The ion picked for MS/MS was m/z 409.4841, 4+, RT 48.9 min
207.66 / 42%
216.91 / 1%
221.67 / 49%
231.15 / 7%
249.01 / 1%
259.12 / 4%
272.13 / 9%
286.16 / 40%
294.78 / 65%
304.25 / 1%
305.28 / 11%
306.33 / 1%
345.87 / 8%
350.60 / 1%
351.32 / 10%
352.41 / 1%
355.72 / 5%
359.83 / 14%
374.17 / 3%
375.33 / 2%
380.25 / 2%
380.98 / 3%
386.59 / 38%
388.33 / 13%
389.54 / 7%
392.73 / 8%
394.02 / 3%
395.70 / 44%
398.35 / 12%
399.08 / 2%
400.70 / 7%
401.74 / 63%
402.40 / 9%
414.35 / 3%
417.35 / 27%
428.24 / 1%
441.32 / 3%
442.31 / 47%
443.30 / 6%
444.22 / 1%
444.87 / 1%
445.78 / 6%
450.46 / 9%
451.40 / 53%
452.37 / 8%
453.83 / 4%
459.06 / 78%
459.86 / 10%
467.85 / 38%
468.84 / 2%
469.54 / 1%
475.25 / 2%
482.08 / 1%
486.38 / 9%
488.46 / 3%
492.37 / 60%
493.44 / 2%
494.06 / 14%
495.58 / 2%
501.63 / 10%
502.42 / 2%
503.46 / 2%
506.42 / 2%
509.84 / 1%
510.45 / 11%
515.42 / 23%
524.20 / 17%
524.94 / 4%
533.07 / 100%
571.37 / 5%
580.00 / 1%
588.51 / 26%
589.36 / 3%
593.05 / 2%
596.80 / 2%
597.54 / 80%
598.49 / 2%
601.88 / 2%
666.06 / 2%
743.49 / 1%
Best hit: [+304.2071]-HEFDTLHK[+304.2071]
Reliability: very strong
Mods: a TMTpro tag on the N-terminus and a TMTpro tag on K8 | Monoisotopic mass: 1633.9073 Da | Mass error: -0.0 ppm | Share of listed intensity explained: 67% | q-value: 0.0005 | Observed mass: 1633.907 Da
Peak identities: 451.40 = y1, 588.51 = y2, 294.78 = y2++, 351.32 = y3++, 401.74 = y4++, 533.07 = y6++, 597.54 = y7++, 442.31 = b1, 221.67 = b1++, 286.16 = b2++, 359.83 = b3++, 417.35 = b4++, 467.85 = b5++, 395.70 = b7+++, 450.46 = y5-H2O++, 515.42 = b6-H2O++, 414.35 = a1, 459.06 = b5-H2O++ or y5++, 443.30 = b1 13C, 452.37 = y1 13C, 589.36 = y2 13C

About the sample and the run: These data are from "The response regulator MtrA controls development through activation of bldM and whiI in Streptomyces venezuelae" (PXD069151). Sample species: Streptomyces venezuelae. Sample details: strain: NRRL B-65442; material: mycelium from agar colonies; time: 5 days; mixed channels: wild type and mtrA deletion, each on MYM agar and R2YE agar; genome: NZ_CP018074.1. The sample was digested using trypsin. For these measurements the instrument was Orbitrap Eclipse and fragmentation was done by CID. Fragments were measured at unit resolution, so match them within 0.5 m/z.